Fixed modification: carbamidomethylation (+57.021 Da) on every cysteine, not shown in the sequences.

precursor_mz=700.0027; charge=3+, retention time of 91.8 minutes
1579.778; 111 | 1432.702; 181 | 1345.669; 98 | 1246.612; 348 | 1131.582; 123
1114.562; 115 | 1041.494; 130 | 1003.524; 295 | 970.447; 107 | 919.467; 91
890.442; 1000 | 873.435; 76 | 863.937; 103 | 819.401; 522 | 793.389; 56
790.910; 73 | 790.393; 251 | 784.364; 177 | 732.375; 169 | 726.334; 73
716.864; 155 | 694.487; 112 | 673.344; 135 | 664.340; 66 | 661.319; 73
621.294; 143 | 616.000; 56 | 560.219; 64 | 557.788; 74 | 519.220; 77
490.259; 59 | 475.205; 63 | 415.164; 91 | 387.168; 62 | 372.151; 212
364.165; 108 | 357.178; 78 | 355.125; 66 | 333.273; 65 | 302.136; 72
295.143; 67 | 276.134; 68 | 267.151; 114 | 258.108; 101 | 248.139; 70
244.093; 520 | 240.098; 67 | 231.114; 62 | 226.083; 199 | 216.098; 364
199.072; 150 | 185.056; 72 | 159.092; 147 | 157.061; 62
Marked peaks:
ion	m/z
y6	732.375
y7	819.401
y8	890.442
y9	1003.524
y10	1131.582
y11	1246.612
y12	1345.669
y12^2+	673.344
y13	1432.702
y13^2+	716.864
y14	1579.778
y14^2+	790.393
y15^2+	863.937
b2	244.093
b3	372.151
b4	519.220
y10-NH3	1114.562
y10-NH3^2+	557.788
y12-H2O^2+	664.340
b2-H2O	226.083
b3-NH3	355.125
a2	216.098
internal-EQ-H2O	240.098
internal-QF-CO	248.139
internal-EQ	258.108
internal-FF-CO	267.151
internal-QF	276.134
internal-FF	295.143
internal-SVD	302.136
internal-DQL	357.178
Best candidate: NEQFFSVDQLASAM(+15.99)H(+15.99)TLK
Chance of being right: 70%
Neutral mass: 2096.986 Da

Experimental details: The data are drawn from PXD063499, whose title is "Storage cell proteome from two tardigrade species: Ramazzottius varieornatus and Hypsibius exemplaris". The study covers Ramazzottius varieornatus and Hypsibius exemplaris. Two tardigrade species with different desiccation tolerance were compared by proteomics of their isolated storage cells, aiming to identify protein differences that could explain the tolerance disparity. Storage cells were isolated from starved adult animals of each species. Storage cells from 100 starved adults per replicate isolated in HBSS, filtered (35 µm), processed with iST kit (lysis, trypsin digestion); nanoLC C18 120 min gradient, Orbitrap Exploris 480 with FAIMS (CV -45/-60), DDA HCD. Sample conditions: material: storage cells; treatment: starved 48 h. Protein digestion was performed with trypsin. Fragmentation: HCD; instrument: Orbitrap Exploris 480.